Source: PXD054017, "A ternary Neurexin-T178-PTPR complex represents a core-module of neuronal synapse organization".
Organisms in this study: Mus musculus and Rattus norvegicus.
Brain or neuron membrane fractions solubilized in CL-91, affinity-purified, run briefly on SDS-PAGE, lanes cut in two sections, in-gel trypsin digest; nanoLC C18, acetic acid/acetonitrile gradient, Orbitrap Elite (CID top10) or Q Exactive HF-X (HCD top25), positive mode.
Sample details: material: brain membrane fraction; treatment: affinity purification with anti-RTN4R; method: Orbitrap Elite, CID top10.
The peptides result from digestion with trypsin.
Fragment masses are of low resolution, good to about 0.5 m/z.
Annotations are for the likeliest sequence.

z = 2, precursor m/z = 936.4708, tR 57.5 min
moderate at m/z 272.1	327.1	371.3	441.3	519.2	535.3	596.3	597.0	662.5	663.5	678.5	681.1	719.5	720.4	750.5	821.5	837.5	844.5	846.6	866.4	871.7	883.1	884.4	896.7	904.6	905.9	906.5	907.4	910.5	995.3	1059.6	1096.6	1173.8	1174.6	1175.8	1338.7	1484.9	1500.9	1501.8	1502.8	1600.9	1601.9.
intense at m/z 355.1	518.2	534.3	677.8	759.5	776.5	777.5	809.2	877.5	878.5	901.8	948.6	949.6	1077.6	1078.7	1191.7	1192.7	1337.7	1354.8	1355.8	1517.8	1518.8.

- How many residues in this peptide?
  16 residues in total.

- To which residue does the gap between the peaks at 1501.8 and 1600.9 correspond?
  The residue matching the gap of 99.1 is valine (V), residue mass 99.1.

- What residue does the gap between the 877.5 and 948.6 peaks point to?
  Gap of 71.1 observed, consistent with residue mass 71.0 for alanine (A).

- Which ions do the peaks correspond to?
  y_2 +PR	272.1
y_3 +V	371.3
y_4 +Y	534.3
y_5 +K	662.5
y_6 +G	719.5
y_7 +G	776.5
y_8 +T	877.5
y_9 +A	948.6
y_10 +E	1077.6
y_11 +N	1191.7
y_11(2+)	596.3
y_12 +Y	1354.8
y_12(2+)	677.8
y_13 +Y	1517.8
y_13(2+)	759.5
y_14(2+) +V	809.2
b_3 +[+27.9949]-INV	355.1
b_4 +Y	518.2
b_9	1096.6
b_13	1501.8
b_14 +V	1600.9
y_10-H2O	1059.6
y_11-H2O	1173.8
y_11-NH3	1174.6
y_12-NH3	1337.7
y_13-NH3	1500.9
y_13-H2O(2+)	750.5
b_7-H2O	906.5
b_7-NH3	907.4
b_4+i	519.2
y_4+i	535.3
y_6+i	720.4
y_8+i	878.5
y_9+i	949.6
y_10+i	1078.7
y_11-NH3+i	1175.8
y_11+i	1192.7
y_12+i	1355.8
b_13+i	1502.8
y_13+i	1518.8
b_14+i	1601.9

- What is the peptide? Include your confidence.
  #1 [+27.9949]-INVYYNEATGGKYVPR (confidence 90%)

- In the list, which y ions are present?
  y2, y3, y4, y5, y6, y7, y8, y9, y10, y11, y12, y13 and y14.

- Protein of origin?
  Tubulin beta-4B chain (Tubb4b, P68372, Mus musculus), residues 47 to 62 (other genes whose proteins hold it: 2).

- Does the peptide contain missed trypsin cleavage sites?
  Yes, 1: after K12.